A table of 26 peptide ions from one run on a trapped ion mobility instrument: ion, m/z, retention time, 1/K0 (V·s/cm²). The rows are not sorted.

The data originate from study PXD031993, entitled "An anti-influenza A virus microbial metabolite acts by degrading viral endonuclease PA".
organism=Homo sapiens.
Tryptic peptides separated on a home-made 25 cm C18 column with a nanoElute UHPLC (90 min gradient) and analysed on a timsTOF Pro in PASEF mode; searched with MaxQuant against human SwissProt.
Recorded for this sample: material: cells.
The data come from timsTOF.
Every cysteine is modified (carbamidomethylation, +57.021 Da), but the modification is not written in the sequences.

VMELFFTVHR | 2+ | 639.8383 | 59.5 min | 0.965
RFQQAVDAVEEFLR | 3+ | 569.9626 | 69.9 min | 0.868
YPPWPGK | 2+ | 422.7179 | 31.1 min | 0.763
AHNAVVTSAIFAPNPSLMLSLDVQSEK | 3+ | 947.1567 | 79.1 min | 1.034
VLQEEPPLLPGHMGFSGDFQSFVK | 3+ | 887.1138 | 76.0 min | 1.002
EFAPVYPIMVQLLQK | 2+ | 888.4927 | 87.5 min | 1.112
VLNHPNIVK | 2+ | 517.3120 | 14.2 min | 0.879
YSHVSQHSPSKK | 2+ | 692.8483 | 2.6 min | 0.972
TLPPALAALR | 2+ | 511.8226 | 55.1 min | 0.867
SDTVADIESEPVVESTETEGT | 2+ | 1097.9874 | 50.3 min | 1.208
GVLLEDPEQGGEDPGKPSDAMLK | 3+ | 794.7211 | 44.9 min | 0.946
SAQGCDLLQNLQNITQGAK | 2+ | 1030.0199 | 69.2 min | 1.195
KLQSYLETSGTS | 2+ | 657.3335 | 26.3 min | 0.968
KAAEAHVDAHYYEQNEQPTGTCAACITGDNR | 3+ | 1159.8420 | 24.0 min | 1.115
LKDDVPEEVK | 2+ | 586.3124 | 14.3 min | 0.905
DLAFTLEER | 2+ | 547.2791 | 51.5 min | 0.893
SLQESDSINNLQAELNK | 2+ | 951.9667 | 47.1 min | 1.160
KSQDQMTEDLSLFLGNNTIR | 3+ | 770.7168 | 72.1 min | 0.936
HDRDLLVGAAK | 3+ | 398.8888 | 13.5 min | 0.769
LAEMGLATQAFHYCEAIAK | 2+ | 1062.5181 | 59.6 min | 1.339
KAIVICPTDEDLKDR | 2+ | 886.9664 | 25.7 min | 1.101
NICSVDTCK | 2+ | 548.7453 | 11.0 min | 0.873
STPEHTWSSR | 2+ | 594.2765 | 8.3 min | 0.907
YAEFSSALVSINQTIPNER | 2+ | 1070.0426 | 65.2 min | 1.215
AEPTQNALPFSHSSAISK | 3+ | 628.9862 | 33.7 min | 0.862
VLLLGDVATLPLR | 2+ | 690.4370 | 80.6 min | 1.034